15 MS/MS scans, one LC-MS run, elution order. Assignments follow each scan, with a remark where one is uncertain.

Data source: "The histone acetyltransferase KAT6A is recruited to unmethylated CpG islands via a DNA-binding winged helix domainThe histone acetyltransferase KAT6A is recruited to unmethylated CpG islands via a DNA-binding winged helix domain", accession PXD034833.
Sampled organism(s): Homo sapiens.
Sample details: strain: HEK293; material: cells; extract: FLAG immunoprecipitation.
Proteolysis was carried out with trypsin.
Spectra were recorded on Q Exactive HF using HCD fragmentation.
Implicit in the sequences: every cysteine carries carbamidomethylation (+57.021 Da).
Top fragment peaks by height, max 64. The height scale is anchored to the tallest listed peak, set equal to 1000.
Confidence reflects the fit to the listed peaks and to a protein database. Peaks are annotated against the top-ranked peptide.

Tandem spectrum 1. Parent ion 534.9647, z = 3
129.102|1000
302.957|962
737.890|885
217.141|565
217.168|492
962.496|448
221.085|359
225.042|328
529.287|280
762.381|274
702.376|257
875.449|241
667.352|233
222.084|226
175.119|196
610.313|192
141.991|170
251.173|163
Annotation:
ion	m/z
y1	175.12
y6	762.38
y7	875.45
y8	962.50
y10++	610.31
y12++	702.38
y13++	737.89
prec-NH3+++	529.29
Assignment: KAALEKSLEDTKNR
Assignment confidence: near certain

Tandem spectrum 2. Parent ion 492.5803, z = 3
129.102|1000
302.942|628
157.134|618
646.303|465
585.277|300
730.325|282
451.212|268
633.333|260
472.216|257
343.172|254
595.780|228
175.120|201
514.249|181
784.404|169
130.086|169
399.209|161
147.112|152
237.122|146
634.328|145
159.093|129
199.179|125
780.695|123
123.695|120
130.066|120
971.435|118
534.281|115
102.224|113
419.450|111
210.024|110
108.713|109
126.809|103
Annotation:
ion	m/z
y1	175.12
y3	399.21
y5	585.28
y7	784.40
y9++	514.25
y10++	595.78
y11++	646.30
a2	157.13
Assignment: ALTYDQAKADSHR
Assignment confidence: near certain

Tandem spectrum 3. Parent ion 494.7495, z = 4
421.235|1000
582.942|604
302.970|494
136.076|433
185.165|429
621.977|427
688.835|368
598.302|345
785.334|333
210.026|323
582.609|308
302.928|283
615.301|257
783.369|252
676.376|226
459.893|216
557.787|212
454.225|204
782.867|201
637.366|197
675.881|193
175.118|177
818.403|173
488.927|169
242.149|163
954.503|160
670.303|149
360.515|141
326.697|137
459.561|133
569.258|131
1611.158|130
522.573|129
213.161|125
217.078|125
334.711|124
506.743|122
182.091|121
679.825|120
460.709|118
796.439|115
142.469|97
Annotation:
ion	m/z
y1	175.12
y9++	557.79
y10++	615.30
y11++	688.84
y11+++	459.56
y13++	782.87
b2	213.16
y11-H2O++	679.83
a2	185.17
y11+++ iso1	459.89
y13++ iso1	783.37
Assignment: VIQAGMFDQKSSSHERR
Assignment confidence: very likely

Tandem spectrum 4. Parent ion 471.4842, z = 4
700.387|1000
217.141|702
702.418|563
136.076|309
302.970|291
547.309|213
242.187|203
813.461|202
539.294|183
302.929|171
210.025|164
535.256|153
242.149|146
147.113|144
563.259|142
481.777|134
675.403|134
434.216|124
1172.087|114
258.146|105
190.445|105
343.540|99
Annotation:
ion	m/z
y1	147.11
y5	547.31
y6	675.40
y9++	481.78
y10++	539.29
b3	434.22
b4	563.26
y2-H2O	258.15
Y immonium	136.08
Assignment: YRNEENDSSLKTGLEK
Assignment confidence: very likely

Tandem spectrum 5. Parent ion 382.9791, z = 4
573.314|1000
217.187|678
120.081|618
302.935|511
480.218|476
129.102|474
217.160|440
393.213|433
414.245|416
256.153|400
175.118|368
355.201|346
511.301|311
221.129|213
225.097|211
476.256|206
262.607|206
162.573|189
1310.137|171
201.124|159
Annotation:
ion	m/z
y1	175.12
y5	511.30
y5++	256.15
b3	414.25
b6++	355.20
int(TPPP)	393.21
Assignment: RKETPPPLVPPAAR
Assignment confidence: very likely

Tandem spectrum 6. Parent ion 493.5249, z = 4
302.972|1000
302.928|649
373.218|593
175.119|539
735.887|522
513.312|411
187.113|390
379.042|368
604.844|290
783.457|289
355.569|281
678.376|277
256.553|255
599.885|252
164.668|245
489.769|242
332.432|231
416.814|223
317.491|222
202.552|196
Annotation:
ion	m/z
y1	175.12
y3	373.22
y3++	187.11
b11++	604.84
b12++	678.38
b13++	735.89
Assignment: SDAAPRRELVLFDKPTR
Assignment confidence: very likely

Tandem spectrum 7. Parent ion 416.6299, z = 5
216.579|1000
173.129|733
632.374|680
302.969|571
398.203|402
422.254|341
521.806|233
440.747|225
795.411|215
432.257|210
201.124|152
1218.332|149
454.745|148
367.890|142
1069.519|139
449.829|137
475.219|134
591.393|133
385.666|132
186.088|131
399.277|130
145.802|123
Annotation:
ion	m/z
y7++	422.25
y9++	521.81
b7	795.41
b7++	398.20
b8++	454.75
Assignment: IAKTHEDIEAQIREIQGK
Assignment confidence: toss-up

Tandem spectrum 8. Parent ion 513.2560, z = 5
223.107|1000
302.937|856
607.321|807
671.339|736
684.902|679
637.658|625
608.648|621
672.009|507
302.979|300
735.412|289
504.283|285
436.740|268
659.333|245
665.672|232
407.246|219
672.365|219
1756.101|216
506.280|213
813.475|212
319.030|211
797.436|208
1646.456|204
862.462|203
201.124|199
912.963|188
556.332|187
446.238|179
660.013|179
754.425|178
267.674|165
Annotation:
ion	m/z
y4	506.28
y5	607.32
y6	735.41
y7++	436.74
y11++	672.37
y15+++	608.65
y16+++	637.66
y17+++	671.34
Assignment: GSSYGVTSTESYKETLHKTMVTR
Assignment confidence: very likely

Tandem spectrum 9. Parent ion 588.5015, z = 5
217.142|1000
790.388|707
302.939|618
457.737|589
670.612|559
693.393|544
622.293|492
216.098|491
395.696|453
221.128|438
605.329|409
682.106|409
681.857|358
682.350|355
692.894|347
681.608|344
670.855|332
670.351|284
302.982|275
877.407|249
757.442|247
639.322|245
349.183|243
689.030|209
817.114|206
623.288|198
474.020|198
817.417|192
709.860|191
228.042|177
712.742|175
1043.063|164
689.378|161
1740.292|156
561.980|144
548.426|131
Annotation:
ion	m/z
y3	349.18
y5	622.29
y7	790.39
y7++	395.70
y8	877.41
y19+++	689.03
b2	216.10
b14++	709.86
Assignment: SQGLSGDKTSGFRPIAKPAYSPASWSSR
Assignment confidence: very likely

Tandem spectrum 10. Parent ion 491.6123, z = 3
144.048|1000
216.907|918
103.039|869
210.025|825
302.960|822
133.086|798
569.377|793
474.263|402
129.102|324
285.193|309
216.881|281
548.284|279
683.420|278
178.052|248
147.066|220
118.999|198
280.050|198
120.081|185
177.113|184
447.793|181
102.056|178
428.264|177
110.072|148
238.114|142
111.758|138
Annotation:
ion	m/z
y5	569.38
y5++	285.19
y6	683.42
b5	548.28
E immonium	102.06
F immonium	120.08
Assignment: SFKANLENPIRLA
Assignment confidence: very likely

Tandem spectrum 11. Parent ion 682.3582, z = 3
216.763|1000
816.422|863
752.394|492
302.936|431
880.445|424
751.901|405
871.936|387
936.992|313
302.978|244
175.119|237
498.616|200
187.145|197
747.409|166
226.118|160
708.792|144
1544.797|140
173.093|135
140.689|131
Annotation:
ion	m/z
y1	175.12
y12++	751.90
y13++	816.42
y14++	880.45
y15++	936.99
b2	173.09
y14-NH3++	871.94
Assignment: ATLQESLQFHRPDFISR
Assignment confidence: very likely

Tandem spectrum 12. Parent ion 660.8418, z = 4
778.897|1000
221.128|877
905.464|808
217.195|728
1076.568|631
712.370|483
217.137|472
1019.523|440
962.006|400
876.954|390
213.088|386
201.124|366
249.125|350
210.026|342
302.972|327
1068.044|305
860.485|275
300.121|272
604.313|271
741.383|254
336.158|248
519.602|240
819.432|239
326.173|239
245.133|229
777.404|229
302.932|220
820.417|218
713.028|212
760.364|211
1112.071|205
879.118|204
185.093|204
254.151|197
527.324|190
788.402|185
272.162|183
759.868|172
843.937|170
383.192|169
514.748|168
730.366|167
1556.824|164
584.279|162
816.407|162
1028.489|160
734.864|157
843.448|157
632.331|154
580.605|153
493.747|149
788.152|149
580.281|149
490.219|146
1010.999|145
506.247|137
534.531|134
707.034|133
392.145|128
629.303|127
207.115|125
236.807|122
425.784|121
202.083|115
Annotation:
ion	m/z
y13++	730.37
y14++	778.90
y14+++	519.60
y16++	876.95
y17++	905.46
y18++	962.01
y19++	1019.52
y20++	1068.04
y20+++	712.37
y21+++	741.38
b3	272.16
y7-H2O	819.43
y7-NH3	820.42
y19-NH3++	1011.00
b3-H2O	254.15
int(SPD)	300.12
int(PDL)	326.17
int(TFS)	336.16
int(PDLG)	383.19
Assignment: AVTFSPDLGPVPHEGLGEYNRAVSK
Assignment confidence: very likely

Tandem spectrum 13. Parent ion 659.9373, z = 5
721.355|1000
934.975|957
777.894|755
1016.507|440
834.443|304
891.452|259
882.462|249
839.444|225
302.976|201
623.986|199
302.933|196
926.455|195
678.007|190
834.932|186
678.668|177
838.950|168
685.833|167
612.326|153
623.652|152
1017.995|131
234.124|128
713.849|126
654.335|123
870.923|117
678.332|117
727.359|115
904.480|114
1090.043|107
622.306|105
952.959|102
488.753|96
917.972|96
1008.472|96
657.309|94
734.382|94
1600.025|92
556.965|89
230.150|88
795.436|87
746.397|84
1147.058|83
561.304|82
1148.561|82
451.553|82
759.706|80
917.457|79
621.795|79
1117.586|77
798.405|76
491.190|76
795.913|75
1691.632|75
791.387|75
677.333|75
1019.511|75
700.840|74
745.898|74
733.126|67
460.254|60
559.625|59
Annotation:
ion	m/z
y7++	488.75
y9++	621.80
y10++	685.83
y11++	721.36
y12++	777.89
y13++	834.44
y14++	891.45
y15++	934.98
y15+++	623.65
y16++	1016.51
y16+++	678.01
y17++	1090.04
y18++	1147.06
b5	561.30
b10	1117.59
y14-H2O++	882.46
y15-NH3++	926.46
int(TK)	230.15
y15+++ iso1	623.99
Assignment: VTMTKVTLENFYSNLIAQHEEREMRQK
Assignment confidence: very likely

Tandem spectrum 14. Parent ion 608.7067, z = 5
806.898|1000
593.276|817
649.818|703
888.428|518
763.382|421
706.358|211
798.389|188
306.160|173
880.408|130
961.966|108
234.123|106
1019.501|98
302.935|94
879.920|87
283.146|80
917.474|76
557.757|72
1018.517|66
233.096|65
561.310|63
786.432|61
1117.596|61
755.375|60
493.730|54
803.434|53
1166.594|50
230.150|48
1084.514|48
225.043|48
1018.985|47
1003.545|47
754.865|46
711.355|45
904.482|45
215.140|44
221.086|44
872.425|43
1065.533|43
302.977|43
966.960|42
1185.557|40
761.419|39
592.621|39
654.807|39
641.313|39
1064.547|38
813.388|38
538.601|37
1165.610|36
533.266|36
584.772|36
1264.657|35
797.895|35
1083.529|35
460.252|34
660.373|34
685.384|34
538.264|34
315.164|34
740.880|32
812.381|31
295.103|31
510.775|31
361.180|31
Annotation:
ion	m/z
y2	306.16
y7++	493.73
y8++	557.76
y9	1185.56
y9++	593.28
y10++	649.82
y11++	706.36
y12++	763.38
y13++	806.90
y13+++	538.26
y14++	888.43
y14+++	592.62
y15++	961.97
y16++	1018.99
b5	561.31
b6	660.37
b7	761.42
b9	1003.55
b10	1117.60
b11	1264.66
y9-NH3++	584.77
y10-NH3++	641.31
y12-NH3++	754.87
y13-H2O++	797.90
y13-NH3++	798.39
y14-NH3++	879.92
b18-H2O++	1018.52
int(TL)	215.14
int(TK)	230.15
int(TM)	233.10
int(SNL)	315.16
y13+++ iso1	538.60
Assignment: VTMTKVTLENFYSNLIAQHEEREMR
Assignment confidence: near certain

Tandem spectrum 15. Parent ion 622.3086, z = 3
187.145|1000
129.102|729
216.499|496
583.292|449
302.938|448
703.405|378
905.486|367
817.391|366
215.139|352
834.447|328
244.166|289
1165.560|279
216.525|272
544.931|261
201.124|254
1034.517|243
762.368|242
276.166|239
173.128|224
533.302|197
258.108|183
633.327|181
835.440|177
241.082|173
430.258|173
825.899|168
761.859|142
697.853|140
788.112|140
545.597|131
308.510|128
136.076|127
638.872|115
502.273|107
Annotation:
ion	m/z
y2	276.17
y4	533.30
y6	703.41
y7	834.45
y8	905.49
y9	1034.52
y10	1165.56
y10++	583.29
y13++	761.86
y14++	825.90
b2	215.14
y14-NH3++	817.39
a2	187.15
int(QE)	258.11
y13++ iso1	762.37
Assignment: TLQEEVMEAMGIKETR
Assignment confidence: near certain